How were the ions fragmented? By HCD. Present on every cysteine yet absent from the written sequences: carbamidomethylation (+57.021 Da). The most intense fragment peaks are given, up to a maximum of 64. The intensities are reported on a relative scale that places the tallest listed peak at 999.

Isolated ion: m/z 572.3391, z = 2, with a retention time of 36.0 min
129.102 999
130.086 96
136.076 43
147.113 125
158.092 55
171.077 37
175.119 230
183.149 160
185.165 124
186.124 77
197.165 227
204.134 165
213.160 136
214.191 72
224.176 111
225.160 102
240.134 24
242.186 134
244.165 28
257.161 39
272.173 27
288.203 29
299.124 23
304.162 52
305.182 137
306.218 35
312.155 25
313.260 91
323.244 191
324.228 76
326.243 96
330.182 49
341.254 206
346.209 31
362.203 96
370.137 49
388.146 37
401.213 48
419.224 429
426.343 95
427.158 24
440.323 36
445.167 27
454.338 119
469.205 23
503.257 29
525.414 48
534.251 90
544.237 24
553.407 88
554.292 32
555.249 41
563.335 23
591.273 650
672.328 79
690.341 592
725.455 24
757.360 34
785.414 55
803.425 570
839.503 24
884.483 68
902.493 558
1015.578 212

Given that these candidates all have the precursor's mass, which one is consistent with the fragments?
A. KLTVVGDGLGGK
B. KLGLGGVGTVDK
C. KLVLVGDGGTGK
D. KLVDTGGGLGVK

C: KLVLVGDGGTGK.

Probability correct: 0.99
Marked peaks: y1-H2O = 129.102, y1-NH3 = 130.086, y1 = 147.113, LV-CO internal = 185.165, y2-H2O = 186.124, y2 = 204.134, LV internal = 213.160, a2 = 214.191, b2-H2O = 224.176, b2-NH3 = 225.160, b2 = 242.186, y3 = 305.182, a3 = 313.260, b3-H2O = 323.244, b3-NH3 = 324.228, LVL internal = 326.243, b3 = 341.254, y4 = 362.203, y5-H2O = 401.213, y5 = 419.224, a4 = 426.343, b4 = 454.338, a5 = 525.414, y6 = 534.251, b5 = 553.407, prec-H2O²⁺ = 563.335, y7 = 591.273, y8-H2O = 672.328, y8 = 690.341, b7 = 725.455, y9-H2O = 785.414, y9 = 803.425, b9 = 839.503, y10-H2O = 884.483, y10 = 902.493, y11 = 1015.578